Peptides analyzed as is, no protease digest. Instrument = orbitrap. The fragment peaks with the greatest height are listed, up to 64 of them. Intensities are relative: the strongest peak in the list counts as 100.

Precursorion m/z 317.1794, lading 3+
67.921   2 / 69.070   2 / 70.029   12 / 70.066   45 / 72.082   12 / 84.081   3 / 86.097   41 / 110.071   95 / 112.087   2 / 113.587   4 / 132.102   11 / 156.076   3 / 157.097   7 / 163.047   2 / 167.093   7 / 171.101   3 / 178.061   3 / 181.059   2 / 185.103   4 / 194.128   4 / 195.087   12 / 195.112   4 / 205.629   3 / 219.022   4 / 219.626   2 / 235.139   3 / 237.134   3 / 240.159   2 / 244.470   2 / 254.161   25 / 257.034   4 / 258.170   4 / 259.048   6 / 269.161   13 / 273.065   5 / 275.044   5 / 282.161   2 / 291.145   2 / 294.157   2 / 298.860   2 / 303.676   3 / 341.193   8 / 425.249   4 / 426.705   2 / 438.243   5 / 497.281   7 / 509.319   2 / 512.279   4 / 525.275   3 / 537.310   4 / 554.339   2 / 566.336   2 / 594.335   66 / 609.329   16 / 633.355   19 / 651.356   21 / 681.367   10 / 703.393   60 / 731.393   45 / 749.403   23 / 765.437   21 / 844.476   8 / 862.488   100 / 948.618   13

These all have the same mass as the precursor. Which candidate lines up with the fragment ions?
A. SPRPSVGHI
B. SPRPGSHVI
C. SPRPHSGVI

Answer: A

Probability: 0.99
Matched peaks:
132.102: y1
269.161: y2
425.249: y4
512.279: y5
609.329: y6
765.437: y7
862.488: y8
341.193: b3
171.101: b3++
438.243: b4
219.626: b4++
525.275: b5
681.367: b7
844.476: y8-H2O
157.097: a2
497.281: a5
167.093: internal-GH-CO
195.087: internal-GH
254.161: internal-PR
294.157: internal-VGH
537.310: internal-PRPSV
594.335: internal-PRPSVG
70.066: immonium P
72.082: immonium V
86.097: immonium L/I
110.071: immonium H
112.087: immonium R-NH3